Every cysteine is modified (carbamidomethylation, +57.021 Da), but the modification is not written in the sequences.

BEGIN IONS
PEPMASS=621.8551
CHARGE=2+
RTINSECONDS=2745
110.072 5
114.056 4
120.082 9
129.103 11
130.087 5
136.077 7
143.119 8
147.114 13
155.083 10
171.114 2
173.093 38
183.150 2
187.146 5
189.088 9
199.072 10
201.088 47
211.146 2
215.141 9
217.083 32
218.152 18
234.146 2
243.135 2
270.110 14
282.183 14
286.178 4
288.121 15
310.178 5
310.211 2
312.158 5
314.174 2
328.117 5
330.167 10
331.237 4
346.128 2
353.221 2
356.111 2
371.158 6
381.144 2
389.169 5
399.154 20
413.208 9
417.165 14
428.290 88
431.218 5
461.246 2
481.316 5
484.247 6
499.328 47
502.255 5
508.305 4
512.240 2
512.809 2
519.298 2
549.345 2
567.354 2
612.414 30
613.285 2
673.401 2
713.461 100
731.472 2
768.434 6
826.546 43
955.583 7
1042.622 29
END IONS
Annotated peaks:
| m/z | ion |
|---|---|
| 129.103 | y1-H2O |
| 130.087 | y1-NH3 |
| 147.114 | y1 |
| 173.093 | a2 |
| 183.150 | int(PL-CO) |
| 187.146 | int(IT-CO) |
| 189.088 | int(ES-CO) |
| 199.072 | int(ES-H2O) |
| 201.088 | b2 |
| 211.146 | int(PL) |
| 215.141 | int(IT) |
| 217.083 | int(ES) |
| 218.152 | y2 |
| 243.135 | int(EI) |
| 270.110 | b3-H2O |
| 282.183 | int(IAP) |
| 286.178 | int(TIA) |
| 288.121 | b3 |
| 312.158 | int(SEI-H2O) |
| 328.117 | int(ESE-H2O) |
| 330.167 | int(SEI) |
| 331.237 | y3 |
| 346.128 | int(ESE) |
| 353.221 | int(APLA) |
| 389.169 | a4 |
| 399.154 | b4-H2O |
| 417.165 | b4 |
| 428.290 | y4 |
| 431.218 | int(SEIT) |
| 499.328 | y5 |
| 512.240 | b5-H2O |
| 512.809 | y10-H2O++ |
| 612.414 | y6 |
| 613.285 | b6-H2O |
| 713.461 | y7 |
| 826.546 | y8 |
| 955.583 | y9 |
| 1042.622 | y10 |
Plausible peptides:
#1 AESEITIAPLAK	99%
Molecular formula: C55H95N13O19
Calculated mass: 1241.6867 Da
Mass error: +7.2 ppm
Intensity explained: 86%
Cleavages seen: 10 of 11
Order taken from the database: A1-E2

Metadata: Sample origin: Homo sapiens. Tandem mass spectra were obtained by HCD.